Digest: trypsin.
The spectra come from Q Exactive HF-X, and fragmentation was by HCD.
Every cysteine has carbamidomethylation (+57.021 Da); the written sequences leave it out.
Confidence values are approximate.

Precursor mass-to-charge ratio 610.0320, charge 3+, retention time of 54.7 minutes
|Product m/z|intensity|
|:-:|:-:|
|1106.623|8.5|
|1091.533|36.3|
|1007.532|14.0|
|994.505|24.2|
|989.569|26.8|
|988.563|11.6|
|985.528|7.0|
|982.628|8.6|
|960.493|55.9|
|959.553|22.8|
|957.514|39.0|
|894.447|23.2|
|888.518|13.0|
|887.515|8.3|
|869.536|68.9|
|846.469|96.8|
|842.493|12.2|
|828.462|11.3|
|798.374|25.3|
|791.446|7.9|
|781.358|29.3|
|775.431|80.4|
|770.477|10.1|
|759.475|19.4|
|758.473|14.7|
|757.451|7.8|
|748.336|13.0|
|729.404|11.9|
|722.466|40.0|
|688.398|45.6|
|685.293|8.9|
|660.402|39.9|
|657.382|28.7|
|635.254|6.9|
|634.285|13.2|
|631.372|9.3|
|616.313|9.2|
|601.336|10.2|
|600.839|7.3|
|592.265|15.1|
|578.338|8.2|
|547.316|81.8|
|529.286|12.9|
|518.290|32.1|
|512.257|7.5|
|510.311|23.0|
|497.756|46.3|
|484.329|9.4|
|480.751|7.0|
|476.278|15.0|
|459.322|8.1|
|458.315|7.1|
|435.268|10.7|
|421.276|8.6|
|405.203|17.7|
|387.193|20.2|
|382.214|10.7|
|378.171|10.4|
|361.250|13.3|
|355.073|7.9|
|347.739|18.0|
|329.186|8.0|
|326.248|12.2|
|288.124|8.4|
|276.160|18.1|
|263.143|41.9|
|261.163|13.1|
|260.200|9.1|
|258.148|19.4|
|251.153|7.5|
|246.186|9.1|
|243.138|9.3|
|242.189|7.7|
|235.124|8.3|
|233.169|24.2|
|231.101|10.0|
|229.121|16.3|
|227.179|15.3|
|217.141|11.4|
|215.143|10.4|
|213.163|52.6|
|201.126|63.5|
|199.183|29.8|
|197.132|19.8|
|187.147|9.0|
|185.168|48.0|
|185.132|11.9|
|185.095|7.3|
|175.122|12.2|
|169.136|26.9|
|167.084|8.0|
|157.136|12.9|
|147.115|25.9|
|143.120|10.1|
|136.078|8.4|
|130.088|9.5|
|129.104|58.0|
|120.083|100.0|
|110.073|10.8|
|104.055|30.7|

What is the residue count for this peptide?
Its length is 17 residues.

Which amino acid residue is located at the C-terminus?
Lysine, K.

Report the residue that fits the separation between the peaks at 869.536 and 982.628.
Taking the difference yields 113.092, in agreement with leucine or isoleucine (L/I), residue mass 113.084.

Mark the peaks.
120.083  imm(F)
846.469  y8
775.431  y7
869.536  b8
129.104  y1-H2O
213.163  b2
185.168  a2
688.398  y6
722.466  b7
518.290  y4
147.115  y1
959.553  y9
387.193  y3-H2O
258.148  y2-H2O
276.160  y2
405.203  y3
529.286  internal-PNGLF
828.462  y8-H2O
435.268  b8^2
382.214  internal-PNGL
130.088  y1-NH3
631.372  y5
982.628  b9
1106.623  y10
329.186  internal-IASG

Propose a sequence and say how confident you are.
* VLKPNGLFIASGIIEEK (99%)

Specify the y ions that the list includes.
y1, y2, y3, y4, y5, y6, y7, y8, y9 and y10.

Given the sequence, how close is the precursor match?
Expected m/z 610.0241; deviation +12.9 ppm.

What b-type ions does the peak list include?
b2, b7, b8 and b9.